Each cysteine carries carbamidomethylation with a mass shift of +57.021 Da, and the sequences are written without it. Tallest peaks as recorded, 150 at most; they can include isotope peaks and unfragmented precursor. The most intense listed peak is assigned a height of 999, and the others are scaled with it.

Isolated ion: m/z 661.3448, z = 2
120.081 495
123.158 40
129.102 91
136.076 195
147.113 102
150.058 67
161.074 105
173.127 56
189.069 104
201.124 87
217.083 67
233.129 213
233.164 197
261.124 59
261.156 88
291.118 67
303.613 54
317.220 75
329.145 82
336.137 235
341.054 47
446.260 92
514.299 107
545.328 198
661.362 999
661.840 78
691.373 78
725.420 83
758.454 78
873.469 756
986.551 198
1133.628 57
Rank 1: GMFIDNVVEVAK
P(correct): 99%
PTMs: none
Monoisotopic mass: 1320.6748 Da
Mass error: +0.2 ppm
Protein: Atypical kinase COQ8B, mitochondrial-like (LOC113500061, A0A7E5W7P9)
Fragment annotation: 873.469 y8, 120.081 F immonium, 336.137 b3, 986.551 y9, 545.328 y5, 161.074 a2, 189.069 b2, 147.113 y1, 446.260 y4, 129.102 y1-H2O, 201.124 y2-NH3, 329.145 int(DNV), 317.220 y3, 1133.628 y10

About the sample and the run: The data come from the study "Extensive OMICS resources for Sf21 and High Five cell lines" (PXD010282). The study's record names Spodoptera frugiperda and Trichoplusia ni. Conditions of this sample: strain: High Five; material: cells; extract: tryptic peptides, high pH reversed-phase prefractionated; method: MaxQuant Andromeda peak list, HCD FTMS. The enzyme used for digestion was trypsin. Fragment peaks have been charge-reduced to 1+ wherever their charge could be determined.